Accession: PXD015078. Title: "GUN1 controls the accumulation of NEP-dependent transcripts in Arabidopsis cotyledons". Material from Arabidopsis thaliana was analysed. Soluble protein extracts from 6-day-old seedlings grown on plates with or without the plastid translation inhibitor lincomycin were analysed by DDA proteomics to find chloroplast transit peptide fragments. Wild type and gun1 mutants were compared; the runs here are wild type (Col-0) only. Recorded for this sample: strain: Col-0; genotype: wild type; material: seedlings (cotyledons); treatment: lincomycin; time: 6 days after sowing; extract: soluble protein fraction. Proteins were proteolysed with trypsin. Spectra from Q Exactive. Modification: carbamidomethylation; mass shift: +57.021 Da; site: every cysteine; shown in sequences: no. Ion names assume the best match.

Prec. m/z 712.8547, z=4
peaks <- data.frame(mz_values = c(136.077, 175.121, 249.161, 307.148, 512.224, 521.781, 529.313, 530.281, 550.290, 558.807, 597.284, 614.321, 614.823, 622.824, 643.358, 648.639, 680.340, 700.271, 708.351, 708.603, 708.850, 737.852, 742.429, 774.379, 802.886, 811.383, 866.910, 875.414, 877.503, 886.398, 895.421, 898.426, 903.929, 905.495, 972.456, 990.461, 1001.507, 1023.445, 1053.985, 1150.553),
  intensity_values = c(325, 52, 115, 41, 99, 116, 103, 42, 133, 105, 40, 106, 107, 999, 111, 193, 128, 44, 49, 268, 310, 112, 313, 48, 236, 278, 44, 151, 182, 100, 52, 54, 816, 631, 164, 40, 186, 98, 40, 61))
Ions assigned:
- 175.121: y1
- 529.313: y5
- 1001.507: y10
- 622.824: y12++
- 680.340: y13++
- 737.852: y14++
- 811.383: y15++
- 875.414: y16++
- 903.929: y17++
- 972.456: y18++
- 648.639: y18+++
- 1053.985: y19++
- 530.281: b4
- 643.358: b5
- 742.429: b6
- 905.495: b7
- 521.781: b8++
- 550.290: b9++
- 614.321: b10++
- 802.886: b13++
- 866.910: y16-NH3++
- 895.421: y17-NH3++
- 877.503: a7
- 708.351: prec-H2O++++
- 708.603: prec-NH3++++
- 136.077: imm Y
- 614.823: b10++ iso1
- 708.850: prec-NH3++++ iso1
Candidate peptides:
1) RPFELVYHGQFDDSRPSSNSPVTGR (0.99)
Modifications: none; Molecular formula: C124H186N38O40; Mass error: +7.3 ppm; Intensity explained: 88%; Bonds covered: 13 of 24; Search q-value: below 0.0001